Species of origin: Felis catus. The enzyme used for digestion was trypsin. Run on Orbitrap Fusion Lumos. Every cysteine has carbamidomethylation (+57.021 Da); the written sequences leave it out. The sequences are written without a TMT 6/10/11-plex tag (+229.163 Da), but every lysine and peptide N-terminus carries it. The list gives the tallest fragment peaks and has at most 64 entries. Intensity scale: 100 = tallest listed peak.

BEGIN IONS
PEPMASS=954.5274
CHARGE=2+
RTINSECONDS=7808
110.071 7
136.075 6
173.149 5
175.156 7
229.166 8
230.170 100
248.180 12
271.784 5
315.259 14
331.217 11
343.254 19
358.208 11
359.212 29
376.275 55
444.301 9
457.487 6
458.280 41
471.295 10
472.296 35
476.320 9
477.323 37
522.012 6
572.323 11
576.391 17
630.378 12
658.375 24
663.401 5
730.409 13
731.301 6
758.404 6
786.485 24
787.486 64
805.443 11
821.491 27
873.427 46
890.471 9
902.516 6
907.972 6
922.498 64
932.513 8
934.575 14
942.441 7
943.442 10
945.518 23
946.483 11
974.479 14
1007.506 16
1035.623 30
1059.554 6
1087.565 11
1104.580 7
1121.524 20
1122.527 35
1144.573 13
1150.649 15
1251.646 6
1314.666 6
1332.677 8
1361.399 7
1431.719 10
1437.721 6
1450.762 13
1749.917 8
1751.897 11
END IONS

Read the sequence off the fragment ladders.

The 2+ precursor at m/z 954.5274 corresponds to a neutral mass of 1907.040 Da.

y ions: C-terminus first, starting mass water plus a proton (19.018):
y1 376.275: +357.257 = K(+229.16)
y2 477.323: +101.048 = T
y3 576.391: +99.068 = V
y 821.491: +245.100 = possibly M + N (order not shown)
y 934.575: +113.084 = L/I
y 1035.623: +101.048 = T
y 1150.649: +115.026 = D
y 1450.762: +300.113 = possibly H + Y, or N + W (order not shown)
What is left from the last y ion to MH+: 457.29 = possibly D + L/I, or E + V, after taking off the terminal +229.16 (order not shown)

b series, read from the N-terminus, beginning at a proton (1.007):
b1 343.254: +342.247 = L/I with the terminal +229.16
b2 458.280: +115.026 = D
b3 572.323: +114.043 = N
b4 758.404: +186.081 = W
b5 873.427: +115.023 = D
b6 974.479: +101.052 = T
b7 1087.565: +113.086 = L/I
b8 1144.573: +57.008 = G
b 1431.719: +287.146 = possibly M + R, or T + W (order not shown)
Remaining mass between the last b ion and MH+ - H2O: 458.32 = possibly K(+229.16) + T (order not shown)

b 1144.573 plus y 576.391 differs from the neutral mass plus two protons by 188.09 = possibly S + T (order not shown)

From these steps alone: LDNWDTLG(188.09 Da)VTK. L is written for L/I.

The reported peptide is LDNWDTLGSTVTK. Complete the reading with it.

Gap 188.09 -> ST (188.080)
Peptide mass: 1907.041 Da (calculated).

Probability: 99%
Peak assignments:
whole tag	230.170
y1	376.275
b5	873.427
b2	458.280
y2	477.323
y8	1035.623
y6	821.491
precursor-H2O++	945.518
b1	343.254
y3	576.391
y9	1150.649
b6	974.479
a1	315.259
y7	934.575
y11	1450.762
b8	1144.573
a4	730.409
b3	572.323
b7	1087.565
a6	946.483
b11	1431.719
b4	758.404